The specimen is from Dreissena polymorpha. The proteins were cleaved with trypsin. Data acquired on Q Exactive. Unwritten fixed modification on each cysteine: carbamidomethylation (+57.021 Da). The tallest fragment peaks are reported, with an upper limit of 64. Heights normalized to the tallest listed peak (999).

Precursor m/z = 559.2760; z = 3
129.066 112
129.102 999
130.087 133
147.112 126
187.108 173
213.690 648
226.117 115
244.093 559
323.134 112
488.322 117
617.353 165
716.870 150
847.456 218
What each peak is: y1 = 147.112, y5 = 488.322, y6 = 617.353, y8 = 847.456, y13^2+ = 716.870, b2 = 129.066, b3 = 244.093, y1-H2O = 129.102, y1-NH3 = 130.087
Matches:
  AGDVDNKETEEGGVKK [0.90]
Calculated mass: 1674.8061 Da | Precursor error: +0.1 ppm | Matched intensity: 71% | Bond coverage: 6 of 15 | From protein: glutamate--tRNA ligase (DPMN_099583, A0A9D4LF73) | Residues: 1094-1109 | Taxon: Dreissena polymorpha | Neutral mass: 1674.806 Da | Stretches of unproven order: A1-G2, V4-E8, T9-E10, G12-K15